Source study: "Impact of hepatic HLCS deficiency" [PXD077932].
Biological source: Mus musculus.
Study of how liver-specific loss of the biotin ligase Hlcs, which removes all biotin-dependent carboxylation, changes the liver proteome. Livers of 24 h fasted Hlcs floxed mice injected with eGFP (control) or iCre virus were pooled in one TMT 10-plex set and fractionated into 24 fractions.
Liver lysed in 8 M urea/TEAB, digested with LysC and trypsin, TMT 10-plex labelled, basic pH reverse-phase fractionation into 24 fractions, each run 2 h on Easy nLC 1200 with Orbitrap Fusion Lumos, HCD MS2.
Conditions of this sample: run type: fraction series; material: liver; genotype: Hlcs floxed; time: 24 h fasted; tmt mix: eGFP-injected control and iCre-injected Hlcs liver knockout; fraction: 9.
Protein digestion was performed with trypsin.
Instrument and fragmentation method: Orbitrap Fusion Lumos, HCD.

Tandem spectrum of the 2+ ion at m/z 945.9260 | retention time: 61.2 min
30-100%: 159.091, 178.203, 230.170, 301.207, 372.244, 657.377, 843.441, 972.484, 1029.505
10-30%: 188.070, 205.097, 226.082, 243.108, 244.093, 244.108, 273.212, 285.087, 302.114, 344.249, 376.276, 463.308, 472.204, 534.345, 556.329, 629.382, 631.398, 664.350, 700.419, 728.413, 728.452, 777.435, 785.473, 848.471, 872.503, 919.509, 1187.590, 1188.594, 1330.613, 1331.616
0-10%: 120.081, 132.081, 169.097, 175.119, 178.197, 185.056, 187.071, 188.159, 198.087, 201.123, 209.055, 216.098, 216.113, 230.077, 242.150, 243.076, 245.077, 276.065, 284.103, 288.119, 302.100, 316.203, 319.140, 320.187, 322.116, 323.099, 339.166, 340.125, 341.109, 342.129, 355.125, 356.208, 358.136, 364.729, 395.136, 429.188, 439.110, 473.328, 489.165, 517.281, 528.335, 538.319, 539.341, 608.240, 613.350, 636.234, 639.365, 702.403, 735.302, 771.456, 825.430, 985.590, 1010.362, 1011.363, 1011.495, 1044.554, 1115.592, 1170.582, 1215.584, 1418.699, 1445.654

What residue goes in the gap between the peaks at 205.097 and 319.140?
The gap equals 114.043 and corresponds to asparagine (N), which has a residue mass of 114.043.

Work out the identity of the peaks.
205.097 y1 +W
319.140 y2 +N
301.207 b1 +[TMT6plex]-A
372.244 b2 +A
556.329 b4 +PS
657.377 b5 +T
728.413 b6 +A
843.441 b7 +D
972.484 b8 +E
1029.505 b9 +G
1215.584 b10 +W
1330.613 b11 +D
302.114 y2-NH3
429.188 y3-H2O
538.319 b4-H2O
639.365 b5-H2O
825.430 b7-H2O
1011.495 b9-H2O
273.212 a1
344.249 a2
528.335 a4
629.382 a5
700.419 a6
1187.590 a10
169.097 int(AP)
187.071 int(AD)
216.113 int(GW-CO)
230.077 int(DN)
243.108 int(NQ)
244.108 int(GW)
245.077 int(DE)
288.119 int(TAD)
302.100 int(DEG)
358.136 int(DNQ)
472.204 int(PSTAD)
159.091 immonium W
230.170 whole tag

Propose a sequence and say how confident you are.
  [TMT6plex]-AAPSTADEGWDNQNW (confidence 99%)

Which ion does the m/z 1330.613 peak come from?
The identity of the m/z 1330.613 peak is b11: the first 11 residues (AAPSTADEGWD), charge 1+.

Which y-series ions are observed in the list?
y1 and y2.